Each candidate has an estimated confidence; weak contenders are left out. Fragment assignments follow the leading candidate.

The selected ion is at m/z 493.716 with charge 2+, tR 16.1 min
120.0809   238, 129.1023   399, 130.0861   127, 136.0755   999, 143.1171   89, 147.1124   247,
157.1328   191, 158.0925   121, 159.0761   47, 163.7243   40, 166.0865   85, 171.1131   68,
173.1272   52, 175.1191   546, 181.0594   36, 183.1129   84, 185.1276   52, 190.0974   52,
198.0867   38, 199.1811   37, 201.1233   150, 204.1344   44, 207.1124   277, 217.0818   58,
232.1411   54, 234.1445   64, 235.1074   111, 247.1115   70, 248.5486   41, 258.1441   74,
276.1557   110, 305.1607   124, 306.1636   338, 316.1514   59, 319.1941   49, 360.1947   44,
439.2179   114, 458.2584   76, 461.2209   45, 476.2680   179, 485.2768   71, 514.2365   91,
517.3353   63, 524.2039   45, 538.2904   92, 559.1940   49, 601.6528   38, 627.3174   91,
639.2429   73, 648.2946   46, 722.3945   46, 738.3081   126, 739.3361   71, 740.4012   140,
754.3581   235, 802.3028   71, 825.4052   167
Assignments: 136.0755 imm Y | 157.1328 a2+ | 158.0925 y1-NH3+ | 175.1191 y1+ | 185.1276 b2+ | 524.2039 y4+ | 639.2429 y5+ | 738.3081 y6-CH4SO+ | 802.3028 y6+
Call: ALYDDM(+15.99)SR
Assignment confidence: probable
Mods: oxidation on M6
Formula: C40H63N11O16S
Calculated mass: 985.4175 Da
Explained intensity: 31%
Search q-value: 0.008
Precursor neutral mass: 985.417 Da

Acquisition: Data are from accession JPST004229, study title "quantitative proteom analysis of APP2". The sample was sourced from Arabidopsis thaliana. The proteins were cleaved with trypsin. Mass spectrometer: Orbitrap Exploris 480. Fragmentation method: HCD.